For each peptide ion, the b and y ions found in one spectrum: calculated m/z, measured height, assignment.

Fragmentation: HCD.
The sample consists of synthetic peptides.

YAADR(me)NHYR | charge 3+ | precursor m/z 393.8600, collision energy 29
175.119 / 9% y(1); 235.108 / 6% b(2); 338.182 / 5% y(2); 380.204 / 15% y(5)++;
437.718 / 5% y(6)++; 473.236 / 59% y(7)++; 475.241 / 4% y(3); 508.755 / 100% y(8)++;
589.284 / 4% y(4); 842.390 / 3% b(7)

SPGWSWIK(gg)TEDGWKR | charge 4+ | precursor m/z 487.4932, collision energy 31
175.119 / 12% y(1); 185.092 / 12% b(2); 242.114 / 4% b(3); 273.661 / 21% y(4)++;
303.214 / 8% y(2); 331.174 / 7% y(5)++; 378.528 / 5% y(8)+++; 395.696 / 5% y(6)++;
416.223 / 13% y(9)+++; 428.193 / 10% b(4); 446.220 / 36% y(7)++; 478.249 / 4% y(10)+++;
489.293 / 3% y(3); 507.260 / 3% y(11)+++; 515.225 / 6% b(5); 546.315 / 18% y(4);
567.289 / 100% y(8)++; 569.286 / 4% y(12)+++; 620.644 / 10% y(14)+++; 623.831 / 44% y(9)++;
661.342 / 20% y(5); 701.304 / 9% b(6); 716.870 / 11% y(10)++; 760.386 / 32% y(11)++;
790.384 / 13% y(6); 814.388 / 4% b(7); 881.937 / 2% y(13)++; 891.432 / 20% y(7);
1133.570 / 4% y(8)

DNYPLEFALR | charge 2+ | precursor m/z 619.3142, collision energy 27
175.119 / 3% y(1); 230.077 / 80% b(2); 288.203 / 2% y(2); 359.240 / 4% y(3);
393.140 / 11% b(3); 423.248 / 35% y(7)++; 504.779 / 23% y(8)++; 506.309 / 10% y(4);
635.351 / 9% y(5); 748.435 / 11% y(6); 845.488 / 100% y(7); 1008.551 / 7% y(8)

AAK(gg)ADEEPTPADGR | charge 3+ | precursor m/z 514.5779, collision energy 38
143.081 / 5% b(2); 175.119 / 3% y(1); 232.140 / 47% y(2); 258.132 / 26% y(5)++;
308.656 / 1% y(6)++; 347.167 / 9% y(3); 357.182 / 2% y(7)++; 385.219 / 16% b(3);
418.204 / 19% y(4); 456.257 / 4% b(4); 515.257 / 100% y(5); 571.283 / 4% b(5);
598.283 / 2% b(11)++; 616.305 / 9% y(6); 700.326 / 6% b(6); 713.358 / 22% y(7);
829.369 / 9% b(7)